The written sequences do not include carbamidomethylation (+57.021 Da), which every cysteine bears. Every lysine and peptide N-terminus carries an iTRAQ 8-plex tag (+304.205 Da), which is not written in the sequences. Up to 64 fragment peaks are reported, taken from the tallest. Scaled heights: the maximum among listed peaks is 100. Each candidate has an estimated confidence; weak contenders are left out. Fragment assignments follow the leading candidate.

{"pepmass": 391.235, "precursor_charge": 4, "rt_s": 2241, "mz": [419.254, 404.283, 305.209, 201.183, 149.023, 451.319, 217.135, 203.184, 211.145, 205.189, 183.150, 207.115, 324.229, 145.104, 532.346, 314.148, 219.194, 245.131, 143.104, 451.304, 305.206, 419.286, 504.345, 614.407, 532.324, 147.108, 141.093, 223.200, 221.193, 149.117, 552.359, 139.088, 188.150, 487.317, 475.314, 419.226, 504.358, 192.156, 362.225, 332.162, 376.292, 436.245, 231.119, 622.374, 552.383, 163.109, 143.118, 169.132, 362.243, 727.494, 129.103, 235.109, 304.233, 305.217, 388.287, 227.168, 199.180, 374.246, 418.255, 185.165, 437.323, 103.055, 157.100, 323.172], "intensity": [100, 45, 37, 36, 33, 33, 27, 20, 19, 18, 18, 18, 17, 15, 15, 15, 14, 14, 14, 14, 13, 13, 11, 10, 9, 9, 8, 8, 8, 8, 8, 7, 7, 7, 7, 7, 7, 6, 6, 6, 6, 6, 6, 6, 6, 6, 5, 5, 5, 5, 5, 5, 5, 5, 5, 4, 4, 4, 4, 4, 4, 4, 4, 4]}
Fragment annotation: 314.15 int. PFS-H2O; 332.16 int. PFS; 419.25 b(1); 451.32 y(1); 504.35 a(2); 532.35 b(2); 552.36 y(2)
Plausible peptides:
1. NLPFSFTK | highly likely
Modifications: only the fixed ones; Elemental formula: C60[13C]14H116N16[15N]2O18; Share of listed intensity explained: 23%; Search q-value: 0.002; Neutral mass: 1560.911 Da

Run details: The sample was taken from Felis catus. For digestion, trypsin was used. Instrument for these spectra: TripleTOF 5600.